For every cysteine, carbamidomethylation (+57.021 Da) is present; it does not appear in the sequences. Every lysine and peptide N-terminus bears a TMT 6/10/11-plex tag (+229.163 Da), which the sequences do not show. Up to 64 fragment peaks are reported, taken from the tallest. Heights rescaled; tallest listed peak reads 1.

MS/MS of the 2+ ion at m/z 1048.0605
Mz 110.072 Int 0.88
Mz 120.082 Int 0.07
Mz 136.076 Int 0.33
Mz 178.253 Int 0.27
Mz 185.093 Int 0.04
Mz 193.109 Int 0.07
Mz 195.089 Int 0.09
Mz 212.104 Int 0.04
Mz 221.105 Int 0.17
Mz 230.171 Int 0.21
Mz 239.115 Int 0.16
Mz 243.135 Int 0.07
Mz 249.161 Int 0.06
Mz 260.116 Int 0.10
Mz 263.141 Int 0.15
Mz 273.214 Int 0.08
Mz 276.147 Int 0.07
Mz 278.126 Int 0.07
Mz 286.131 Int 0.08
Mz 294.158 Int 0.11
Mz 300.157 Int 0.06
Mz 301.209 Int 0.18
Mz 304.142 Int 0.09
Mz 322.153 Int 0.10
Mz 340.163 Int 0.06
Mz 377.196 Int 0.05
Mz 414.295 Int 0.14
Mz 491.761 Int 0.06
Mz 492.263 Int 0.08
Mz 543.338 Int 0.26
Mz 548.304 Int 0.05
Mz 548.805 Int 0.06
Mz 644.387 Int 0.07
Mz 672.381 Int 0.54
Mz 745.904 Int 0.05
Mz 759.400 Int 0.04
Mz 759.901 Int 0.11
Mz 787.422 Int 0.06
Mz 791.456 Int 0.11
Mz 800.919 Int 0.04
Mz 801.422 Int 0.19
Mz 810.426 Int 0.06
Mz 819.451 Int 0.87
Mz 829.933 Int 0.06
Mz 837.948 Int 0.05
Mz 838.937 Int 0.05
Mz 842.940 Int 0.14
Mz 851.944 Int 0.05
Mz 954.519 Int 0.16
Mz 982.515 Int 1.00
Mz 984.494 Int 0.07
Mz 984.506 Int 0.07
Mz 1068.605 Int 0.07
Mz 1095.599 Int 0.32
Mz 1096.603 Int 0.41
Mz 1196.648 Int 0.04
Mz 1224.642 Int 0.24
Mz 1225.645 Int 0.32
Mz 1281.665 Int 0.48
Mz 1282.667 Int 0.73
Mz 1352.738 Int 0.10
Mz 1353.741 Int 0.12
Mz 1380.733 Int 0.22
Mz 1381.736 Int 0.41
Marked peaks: 263.141 (y2) | 301.209 (b1) | 414.295 (b2) | 543.338 (b3) | 672.381 (b4) | 819.451 (b5) | 982.515 (b6) | 1095.599 (b7) | 1224.642 (b8) | 1281.665 (b9) | 1380.733 (b10) | 759.400 (b11²⁺) | 491.761 (y9-H2O²⁺) | 548.304 (y10-H2O²⁺) | 800.919 (b12-H2O²⁺) | 273.214 (a1) | 644.387 (a4) | 791.456 (a5) | 954.519 (a6) | 1196.648 (a8) | 1352.738 (a10) | 221.105 (internal-HT-H2O) | 239.115 (internal-HT) | 243.135 (internal-LE) | 294.158 (internal-GVH) | 300.157 (internal-IEG) | 322.153 (internal-HTT-H2O) | 340.163 (internal-HTT) | 110.072 (imm. H) | 120.082 (imm. F) | 136.076 (imm. Y) | 230.171 (tag ion) | 492.263 (y9-H2O²⁺ 13C) | 548.805 (y10-H2O²⁺ 13C) | 1096.603 (b7 13C) | 1225.645 (b8 13C) | 1282.667 (b9 13C) | 1353.741 (a10 13C)
Leading candidate: ALEEFYIEGVHTTIPF
P(correct): 0.99
Taxon: Desulfitobacterium hafniense
Measured neutral mass: 2094.106 Da
Peptide ends: one end was not made by the enzyme

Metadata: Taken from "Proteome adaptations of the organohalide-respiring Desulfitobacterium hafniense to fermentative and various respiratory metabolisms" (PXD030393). The sample was obtained from Desulfitobacterium hafniense DCB-2. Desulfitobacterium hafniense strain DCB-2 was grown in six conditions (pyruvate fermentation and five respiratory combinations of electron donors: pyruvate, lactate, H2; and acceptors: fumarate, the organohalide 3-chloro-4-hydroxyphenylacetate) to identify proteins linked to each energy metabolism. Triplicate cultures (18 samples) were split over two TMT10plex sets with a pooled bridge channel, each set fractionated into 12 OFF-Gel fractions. Sample conditions: strain: DCB-2; material: cells; extract: OFF-Gel peptide fraction; fraction: 01. The digestion used trypsin. Instrument = Orbitrap Fusion Lumos; fragmentation = HCD.